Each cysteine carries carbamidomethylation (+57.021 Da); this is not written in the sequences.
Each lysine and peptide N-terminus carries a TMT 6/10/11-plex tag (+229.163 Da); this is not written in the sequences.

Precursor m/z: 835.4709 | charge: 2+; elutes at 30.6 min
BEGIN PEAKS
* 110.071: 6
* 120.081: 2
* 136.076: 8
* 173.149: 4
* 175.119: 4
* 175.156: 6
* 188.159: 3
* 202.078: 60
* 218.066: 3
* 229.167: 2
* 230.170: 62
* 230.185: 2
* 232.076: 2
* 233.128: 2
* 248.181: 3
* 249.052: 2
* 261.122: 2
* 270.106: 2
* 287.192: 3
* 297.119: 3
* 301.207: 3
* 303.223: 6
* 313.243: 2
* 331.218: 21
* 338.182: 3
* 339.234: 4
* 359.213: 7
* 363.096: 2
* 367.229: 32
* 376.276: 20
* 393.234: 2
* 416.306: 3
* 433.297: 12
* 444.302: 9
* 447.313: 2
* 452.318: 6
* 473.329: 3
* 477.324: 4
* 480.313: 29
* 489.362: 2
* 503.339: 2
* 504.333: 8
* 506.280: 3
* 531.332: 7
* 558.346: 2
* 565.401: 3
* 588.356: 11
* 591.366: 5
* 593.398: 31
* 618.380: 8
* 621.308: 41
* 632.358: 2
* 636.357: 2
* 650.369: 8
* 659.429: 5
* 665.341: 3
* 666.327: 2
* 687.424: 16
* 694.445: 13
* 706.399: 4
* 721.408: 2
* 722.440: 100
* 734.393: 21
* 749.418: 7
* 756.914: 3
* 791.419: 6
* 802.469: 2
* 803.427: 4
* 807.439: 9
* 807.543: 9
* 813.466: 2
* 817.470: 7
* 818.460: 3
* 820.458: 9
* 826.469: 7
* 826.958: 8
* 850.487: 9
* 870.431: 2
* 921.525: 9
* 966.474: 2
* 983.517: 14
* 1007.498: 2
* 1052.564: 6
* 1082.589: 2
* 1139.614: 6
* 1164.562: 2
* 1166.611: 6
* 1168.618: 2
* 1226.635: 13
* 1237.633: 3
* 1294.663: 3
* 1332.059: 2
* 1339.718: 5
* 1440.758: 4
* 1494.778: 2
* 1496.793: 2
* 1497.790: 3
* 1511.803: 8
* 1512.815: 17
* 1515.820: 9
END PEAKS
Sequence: TISGVYAMNAGK (prob. 99%)
Chemical formula: C68[13C]8H126N16[15N]2O21S; Calculated monoisotopic mass: 1668.9275 Da; Error: -0.1 ppm; Matched intensity: 36%; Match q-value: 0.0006; Observed mass: 1668.927 Da; Residues whose order the peaks leave open: none
Peak identities:
imm Y	136.076
cleaved tag	230.170
a1	303.223
b1	331.218
y1	376.276
a2	416.306
y2	433.297
b2	444.302
a3	503.339
y3	504.333
b3	531.332
b4	588.356
y4	618.380
a5	659.429
b5	687.424
y5	749.418
y6-17	803.427
y6	820.458
precursor-18^2+	826.469
precursor-17^2+	826.958
b6	850.487
b7	921.525
y7	983.517
b8	1052.564
y8	1082.589
y9	1139.614
b9	1166.611
y10	1226.635
b10	1237.633
b11	1294.663
y11	1339.718

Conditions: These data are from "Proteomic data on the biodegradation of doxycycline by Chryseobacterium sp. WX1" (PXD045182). The sample analysed here came from Chryseobacterium sp. P567. Sample conditions: strain: WX1; material: cells; time: 24 h; medium: doxycycline degradation medium. The peptides come from proteins digested with trypsin. Spectra from Orbitrap Exploris 480, fragmentation method HCD.